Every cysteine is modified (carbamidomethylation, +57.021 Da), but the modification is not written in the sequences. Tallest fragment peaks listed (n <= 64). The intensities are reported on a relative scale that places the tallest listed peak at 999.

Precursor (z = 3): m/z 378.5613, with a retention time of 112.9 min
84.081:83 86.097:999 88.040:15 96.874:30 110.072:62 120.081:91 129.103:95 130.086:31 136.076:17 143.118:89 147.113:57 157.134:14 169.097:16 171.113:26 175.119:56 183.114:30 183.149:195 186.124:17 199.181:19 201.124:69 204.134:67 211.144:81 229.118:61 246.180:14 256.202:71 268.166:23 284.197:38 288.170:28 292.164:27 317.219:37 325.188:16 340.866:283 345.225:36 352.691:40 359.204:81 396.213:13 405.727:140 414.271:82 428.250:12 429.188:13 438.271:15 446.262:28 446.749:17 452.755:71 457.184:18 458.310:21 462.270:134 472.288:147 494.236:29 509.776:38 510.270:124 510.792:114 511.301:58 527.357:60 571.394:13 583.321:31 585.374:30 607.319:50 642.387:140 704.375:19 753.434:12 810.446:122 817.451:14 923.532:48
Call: IPLGGLHEIGK
Assignment confidence: confident
Mods: none; Formula: C52H88N14O14; Theoretical neutral mass: 1132.6604 Da; Precursor error: +1.4 ppm; Intensity explained: 63%; Bonds covered: 9 of 10; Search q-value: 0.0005; Stretches of unproven order: none
Fragment annotation:
147.113  y1
204.134  y2
317.219  y3
446.262  y4
583.321  y5
292.164  y5^2
810.446  y8
405.727  y8^2
923.532  y9
462.270  y9^2
510.792  y10^2
340.866  y10^3
211.144  b2
438.271  b5
817.451  b8
129.103  y1-H2O
130.086  y1-NH3
186.124  y2-H2O
428.250  y4-H2O
183.149  a2
143.118  int. LG-CO
171.113  int. LG
268.166  int. PLG
325.188  int. PLGG
84.081  imm. K-NH3
86.097  imm. L/I
110.072  imm. H

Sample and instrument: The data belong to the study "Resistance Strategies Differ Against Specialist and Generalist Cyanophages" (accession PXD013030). Experimental condition: organism: Synechococcus; treatment: cyanophage infection. Proteins were cut into peptides with trypsin. The fragmentation method was HCD, and the measurements were made on Q Exactive.